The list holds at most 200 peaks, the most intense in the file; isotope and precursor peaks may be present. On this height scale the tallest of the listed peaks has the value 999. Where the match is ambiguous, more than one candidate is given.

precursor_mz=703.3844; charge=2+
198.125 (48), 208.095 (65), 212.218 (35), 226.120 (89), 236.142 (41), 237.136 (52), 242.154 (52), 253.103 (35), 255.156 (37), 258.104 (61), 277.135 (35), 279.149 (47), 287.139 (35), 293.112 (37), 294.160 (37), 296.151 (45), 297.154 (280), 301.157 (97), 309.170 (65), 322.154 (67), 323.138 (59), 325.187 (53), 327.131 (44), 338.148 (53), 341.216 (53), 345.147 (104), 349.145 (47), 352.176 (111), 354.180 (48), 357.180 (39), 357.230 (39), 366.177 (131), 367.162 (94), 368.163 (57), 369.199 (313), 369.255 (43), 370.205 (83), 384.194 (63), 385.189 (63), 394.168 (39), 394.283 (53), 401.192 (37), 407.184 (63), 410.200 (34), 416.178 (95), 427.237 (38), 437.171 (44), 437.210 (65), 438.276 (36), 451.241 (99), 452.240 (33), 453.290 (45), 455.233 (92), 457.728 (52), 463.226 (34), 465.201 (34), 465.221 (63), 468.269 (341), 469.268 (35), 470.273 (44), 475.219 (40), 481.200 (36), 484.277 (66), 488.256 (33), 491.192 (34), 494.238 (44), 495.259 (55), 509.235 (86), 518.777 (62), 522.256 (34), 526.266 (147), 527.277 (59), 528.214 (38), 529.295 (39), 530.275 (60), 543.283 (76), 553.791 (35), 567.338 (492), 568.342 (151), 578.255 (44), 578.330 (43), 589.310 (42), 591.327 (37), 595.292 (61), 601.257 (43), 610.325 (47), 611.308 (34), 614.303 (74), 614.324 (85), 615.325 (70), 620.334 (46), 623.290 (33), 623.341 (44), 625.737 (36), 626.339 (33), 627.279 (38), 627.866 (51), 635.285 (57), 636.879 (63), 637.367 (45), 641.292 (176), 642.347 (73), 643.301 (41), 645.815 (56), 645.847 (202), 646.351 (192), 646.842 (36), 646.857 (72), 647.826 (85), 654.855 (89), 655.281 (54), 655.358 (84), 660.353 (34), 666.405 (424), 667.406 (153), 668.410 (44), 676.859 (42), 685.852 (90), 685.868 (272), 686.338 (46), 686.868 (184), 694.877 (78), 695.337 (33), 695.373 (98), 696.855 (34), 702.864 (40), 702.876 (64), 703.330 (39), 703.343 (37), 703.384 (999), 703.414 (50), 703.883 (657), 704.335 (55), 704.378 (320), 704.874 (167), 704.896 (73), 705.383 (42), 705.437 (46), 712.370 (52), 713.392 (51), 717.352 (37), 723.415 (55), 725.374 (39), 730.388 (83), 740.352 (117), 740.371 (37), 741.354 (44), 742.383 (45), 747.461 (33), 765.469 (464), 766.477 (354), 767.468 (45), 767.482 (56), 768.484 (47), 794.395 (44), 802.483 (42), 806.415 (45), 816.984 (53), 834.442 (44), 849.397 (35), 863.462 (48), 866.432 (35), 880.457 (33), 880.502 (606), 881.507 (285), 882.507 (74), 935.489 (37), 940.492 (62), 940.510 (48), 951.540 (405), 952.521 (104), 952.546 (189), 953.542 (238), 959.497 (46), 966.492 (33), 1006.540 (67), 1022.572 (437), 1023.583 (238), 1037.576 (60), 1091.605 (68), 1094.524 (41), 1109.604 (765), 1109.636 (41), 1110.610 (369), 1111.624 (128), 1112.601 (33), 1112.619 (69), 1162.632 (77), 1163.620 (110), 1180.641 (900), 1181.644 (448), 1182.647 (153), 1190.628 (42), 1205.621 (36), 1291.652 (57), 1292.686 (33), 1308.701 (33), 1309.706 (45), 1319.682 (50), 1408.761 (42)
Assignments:
mz,ion
703.384,prec++
1180.641,y12
1109.604,y11
703.883,prec++ M+1
880.502,y8
567.338,y5
765.469,y7
1181.644,y12 M+1
1022.572,y10
666.405,y6
951.540,y9
1110.610,y11 M+1
766.477,y7 M+1
468.269,y4
704.378,prec++ M+2
369.199,y3
881.507,y8 M+1
297.154,b3
1023.583,y10 M+1
645.847,y13-H2O++
646.351,y13-H2O++ M+1
952.546,y9 M+1
641.292,b7
704.874,prec++ M+3
667.406,y6 M+1
1182.647,y12 M+2
568.342,y5 M+1
526.266,b6
366.177,b4-H2O
740.352,b8
352.176,y3-NH3
1163.620,y12-NH3
451.241,y4-NH3
695.373,prec-NH3++ M+1
367.162,b4-NH3
455.233,b5
226.120,b2
654.855,y13++
509.235,b6-NH3
655.358,y13++ M+1
370.205,y3 M+1
694.877,prec-NH3++
1162.632,y12-H2O
882.507,y8 M+2
646.857,y13-H2O++ M+2
1091.605,y11-H2O
437.210,b5-H2O
384.194,b4
1037.576,b11
1291.652,y13-NH3
767.482,y7 M+2
237.136,int(VH)
198.125,a2
863.462,y8-NH3
768.484,y7 M+3
279.149,b3-H2O
1309.706,y13 M+1
668.410,y6 M+2
741.354,b8 M+1
357.180,int(AADV)
469.268,y4 M+1
1308.701,y13
623.290,b7-H2O
Best match: PQASAADVVVVHGR [99%]
Modified residues: none; Molecular formula: C60H100N20O19; Precursor error: +4.9 ppm; Explained intensity: 64%; Backbone bonds with an ion: 11 of 13; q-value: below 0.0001; From protein: 3-ketoacyl-CoA thiolase, peroxisomal (ACAA1, P09110); Taxon: Homo sapiens; Termini: one end was not made by the enzyme; Order taken from the database: H12-R14

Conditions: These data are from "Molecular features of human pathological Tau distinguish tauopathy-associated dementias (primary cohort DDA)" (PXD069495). The material is from Homo sapiens. Sample conditions: material: cerebral cortex; clinical group: Alzheimer disease; extract: sarkosyl-insoluble fraction. The digestion used trypsin. Measured on timsTOF Pro.